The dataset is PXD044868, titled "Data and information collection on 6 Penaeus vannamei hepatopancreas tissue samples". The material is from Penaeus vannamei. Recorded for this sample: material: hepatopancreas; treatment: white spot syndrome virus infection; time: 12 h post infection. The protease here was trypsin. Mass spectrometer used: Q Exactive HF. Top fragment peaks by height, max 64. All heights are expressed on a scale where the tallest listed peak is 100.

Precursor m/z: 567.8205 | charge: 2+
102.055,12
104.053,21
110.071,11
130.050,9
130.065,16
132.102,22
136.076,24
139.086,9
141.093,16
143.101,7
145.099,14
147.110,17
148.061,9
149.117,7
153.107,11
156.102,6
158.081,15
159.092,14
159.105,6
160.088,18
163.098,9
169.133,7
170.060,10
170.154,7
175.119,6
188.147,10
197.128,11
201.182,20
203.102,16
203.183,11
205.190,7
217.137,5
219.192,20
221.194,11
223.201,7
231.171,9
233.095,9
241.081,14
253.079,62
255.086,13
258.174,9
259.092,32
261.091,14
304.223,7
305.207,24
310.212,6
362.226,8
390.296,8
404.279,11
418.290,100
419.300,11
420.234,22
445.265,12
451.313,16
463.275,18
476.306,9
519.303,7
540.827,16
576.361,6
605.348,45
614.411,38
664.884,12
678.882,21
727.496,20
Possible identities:
  [+304.2054]-LPVIMEE, probability 0.90
Chemical formula: C44[13C]7H87N10[15N]O15S
Calculated mass: 1133.6309 Da
Precursor mass error: -3.9 ppm
Backbone bonds with an ion: 4 of 6
Protein: Putative alpha-L-fucosidase (C7M84_020018, A0A3R7LT31)
Position in protein: 330-336
Precursor neutral mass: 1133.626 Da
Ion assignments: 102.055 (Imm-E); 104.053 (Imm-M); 130.050 (y1-H2O); 148.061 (y1); 259.092 (y2-H2O); 310.212 (int(PVI)); 390.296 (a1); 418.290 (b1); 614.411 (b3); 727.496 (b4)